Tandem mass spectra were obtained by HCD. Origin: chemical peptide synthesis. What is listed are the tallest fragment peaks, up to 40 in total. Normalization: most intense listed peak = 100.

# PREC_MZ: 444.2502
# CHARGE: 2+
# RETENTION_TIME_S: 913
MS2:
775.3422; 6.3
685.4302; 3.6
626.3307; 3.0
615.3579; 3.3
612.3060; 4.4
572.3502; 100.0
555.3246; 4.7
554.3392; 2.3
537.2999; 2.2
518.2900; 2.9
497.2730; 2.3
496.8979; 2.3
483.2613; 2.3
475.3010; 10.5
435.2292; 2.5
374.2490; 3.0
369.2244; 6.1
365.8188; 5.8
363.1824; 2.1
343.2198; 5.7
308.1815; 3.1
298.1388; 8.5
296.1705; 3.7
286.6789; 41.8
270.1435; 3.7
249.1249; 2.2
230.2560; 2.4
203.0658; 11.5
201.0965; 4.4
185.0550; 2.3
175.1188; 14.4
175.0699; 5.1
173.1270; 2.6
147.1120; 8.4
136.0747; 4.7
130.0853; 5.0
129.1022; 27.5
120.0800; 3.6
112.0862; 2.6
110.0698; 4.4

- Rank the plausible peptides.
  #1 DSLPTKAR - 0.99

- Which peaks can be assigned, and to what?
  572.3502 → y5
286.6789 → y5(2+)
175.1188 → y1
203.0658 → b2
475.3010 → y4
298.1388 → b3-H2O
343.2198 → y6(2+)
175.0699 → a2
555.3246 → y5-NH3
685.4302 → y6
374.2490 → y3
112.0862 → immonium R-NH3
554.3392 → y5-H2O
185.0550 → b2-H2O

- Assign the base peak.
  Identity of m/z 572.3502: y5 - the last 5 residues (PTKAR), charge 1+.

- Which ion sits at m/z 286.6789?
  The ion y5(2+) accounts for m/z 286.6789: the last 5 residues (PTKAR), charge 2+.

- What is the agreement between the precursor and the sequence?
  Error in ppm: -1.6 (calculated m/z 444.2509).